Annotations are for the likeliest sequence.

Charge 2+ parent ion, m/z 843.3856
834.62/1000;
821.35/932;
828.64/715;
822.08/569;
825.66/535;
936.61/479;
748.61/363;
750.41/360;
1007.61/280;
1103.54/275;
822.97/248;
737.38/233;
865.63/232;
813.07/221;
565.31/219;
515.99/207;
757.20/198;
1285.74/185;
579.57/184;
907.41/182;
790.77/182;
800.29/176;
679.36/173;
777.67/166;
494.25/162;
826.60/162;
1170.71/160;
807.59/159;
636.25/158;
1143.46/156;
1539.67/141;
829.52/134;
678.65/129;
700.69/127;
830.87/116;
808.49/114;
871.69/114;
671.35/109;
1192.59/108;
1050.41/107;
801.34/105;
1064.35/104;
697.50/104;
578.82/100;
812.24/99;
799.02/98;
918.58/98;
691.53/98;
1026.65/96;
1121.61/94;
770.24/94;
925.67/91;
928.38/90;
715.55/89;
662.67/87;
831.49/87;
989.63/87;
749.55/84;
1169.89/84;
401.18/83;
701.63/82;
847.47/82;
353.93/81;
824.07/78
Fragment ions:
ion	m/z
y4	494.25
y5 +A	565.31
y6 +A	636.25
y7 +T	737.38
y8 +Q	865.63
y9 +A	936.61
y10 +A	1007.61
y11 +Y	1170.71
y12 +D	1285.74
b3 +(+43.01)-EDI	401.18
b5 +DY	679.36
b6 +A	750.41
b7 +A	821.35
b9 +QT	1050.41
b10 +A	1121.61
b11 +A	1192.59
b14 +EAF	1539.67
y8-H2O	847.47
y9-H2O	918.58
y10-H2O	989.63
y14-H2O++	748.61
b10-H2O	1103.54
prec-H2O++	834.62
Possible identities:
#1 (+43.01)-EDIDYAAQTAAEAFK (prob. 90%)
PTMs: carbamylation on the N-terminus
Mass error: -0.8 ppm
Protein match: Malonate-semialdehyde dehydrogenase (iolA, P42412)
Location: 44-58

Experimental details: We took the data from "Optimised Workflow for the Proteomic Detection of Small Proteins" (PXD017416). The origin of the sample is Bacillus subtilis subsp. subtilis str. 168. Digestion protease: trypsin. Fragmentation was carried out by CID. Fragment masses are of low resolution, good to about 0.5 m/z.